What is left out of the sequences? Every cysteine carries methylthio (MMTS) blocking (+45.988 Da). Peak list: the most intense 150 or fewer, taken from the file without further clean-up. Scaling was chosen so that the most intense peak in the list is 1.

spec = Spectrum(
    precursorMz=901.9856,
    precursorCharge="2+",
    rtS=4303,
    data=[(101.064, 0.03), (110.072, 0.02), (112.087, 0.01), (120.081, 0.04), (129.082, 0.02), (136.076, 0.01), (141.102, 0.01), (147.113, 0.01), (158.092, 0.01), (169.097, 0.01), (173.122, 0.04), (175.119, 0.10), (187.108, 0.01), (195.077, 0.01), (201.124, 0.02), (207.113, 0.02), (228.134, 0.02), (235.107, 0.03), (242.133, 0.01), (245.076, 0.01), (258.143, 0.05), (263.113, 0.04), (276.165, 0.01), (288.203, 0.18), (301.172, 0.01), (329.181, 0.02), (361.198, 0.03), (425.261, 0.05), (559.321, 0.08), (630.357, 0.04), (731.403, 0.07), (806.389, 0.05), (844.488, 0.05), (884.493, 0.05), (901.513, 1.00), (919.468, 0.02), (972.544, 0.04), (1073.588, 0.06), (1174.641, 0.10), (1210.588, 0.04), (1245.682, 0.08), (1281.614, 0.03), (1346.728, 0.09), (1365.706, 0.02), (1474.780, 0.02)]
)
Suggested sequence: SLGAQTATTQLTAPSVTR
Estimated confidence: very strong, 99%
Modifications: none
Chemical formula: C75H131N23O28
Theoretical neutral mass: 1801.9534 Da
Bond coverage: 14 of 17
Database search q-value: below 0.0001
Protein match: NADH:ubiquinone oxidoreductase subunit V3 (NDUFV3, A0A3Q3ARC5)
Protein's organism: Gallus gallus
Peak identities: 112.087 (immonium R-NH3) | 141.102 (internal AP-CO) | 158.092 (y1-NH3) | 169.097 (internal AP) | 175.119 (y1) | 187.108 (internal SV) | 201.124 (b2) | 258.143 (b3) | 276.165 (y2) | 329.181 (b4) | 559.321 (y5) | 630.357 (y6) | 731.403 (y7) | 844.488 (y8) | 972.544 (y9) | 1073.588 (y10) | 1174.641 (y11) | 1245.682 (y12) | 1346.728 (y13) | 1474.780 (y14)

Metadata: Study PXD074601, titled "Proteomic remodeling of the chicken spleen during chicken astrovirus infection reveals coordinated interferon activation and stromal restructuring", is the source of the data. The material is from Gallus gallus. The sample: strain: specific-pathogen-free White Leghorn; material: spleen; time: 4 days post-infection. Digestion protease: trypsin. The peptides were measured on Q Exactive.